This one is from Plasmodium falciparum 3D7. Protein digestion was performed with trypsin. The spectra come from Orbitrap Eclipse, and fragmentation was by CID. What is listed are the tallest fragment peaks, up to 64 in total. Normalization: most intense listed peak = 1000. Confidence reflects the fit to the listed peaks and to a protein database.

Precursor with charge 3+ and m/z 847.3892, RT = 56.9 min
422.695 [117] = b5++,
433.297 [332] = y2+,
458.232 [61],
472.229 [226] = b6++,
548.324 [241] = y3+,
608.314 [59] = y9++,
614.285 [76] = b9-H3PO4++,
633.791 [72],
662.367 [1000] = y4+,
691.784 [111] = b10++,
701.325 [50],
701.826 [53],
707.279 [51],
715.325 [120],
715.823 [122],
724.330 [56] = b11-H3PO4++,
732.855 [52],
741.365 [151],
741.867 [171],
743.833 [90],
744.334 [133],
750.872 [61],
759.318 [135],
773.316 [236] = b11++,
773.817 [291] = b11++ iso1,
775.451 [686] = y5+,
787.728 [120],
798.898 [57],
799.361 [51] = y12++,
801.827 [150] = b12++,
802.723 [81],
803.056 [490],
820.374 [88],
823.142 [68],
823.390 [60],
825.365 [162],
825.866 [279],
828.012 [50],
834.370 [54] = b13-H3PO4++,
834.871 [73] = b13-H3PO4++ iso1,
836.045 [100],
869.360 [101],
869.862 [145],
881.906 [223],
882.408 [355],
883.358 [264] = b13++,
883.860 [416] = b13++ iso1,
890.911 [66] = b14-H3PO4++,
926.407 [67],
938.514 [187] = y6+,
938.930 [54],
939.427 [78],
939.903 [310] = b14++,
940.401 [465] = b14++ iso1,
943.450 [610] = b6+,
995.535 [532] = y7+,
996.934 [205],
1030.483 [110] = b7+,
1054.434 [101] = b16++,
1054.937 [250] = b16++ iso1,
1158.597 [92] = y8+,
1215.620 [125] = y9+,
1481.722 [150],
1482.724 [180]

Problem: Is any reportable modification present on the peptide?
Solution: Affirmative: a TMT 6/10/11-plex tag on the N-terminus, oxidation on M4, phosphorylation on S8 and a TMT 6/10/11-plex tag on K18.

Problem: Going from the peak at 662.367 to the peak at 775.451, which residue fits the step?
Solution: They sit 113.084 apart, and that matches leucine or isoleucine (L/I) (residue mass 113.084).

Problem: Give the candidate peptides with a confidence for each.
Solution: [TMT6plex]-HSNM[Oxidation]EVSS[Phospho]QGYGYINDGK[TMT6plex] 95%

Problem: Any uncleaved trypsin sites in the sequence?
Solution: It has none.

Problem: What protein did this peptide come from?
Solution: Inner membrane complex protein 1f, putative (PF3D7_1351700, A0A5K1K988), residues 950 to 967.

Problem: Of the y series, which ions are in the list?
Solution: y2, y3, y4, y5, y6, y7, y8, y9 and y12.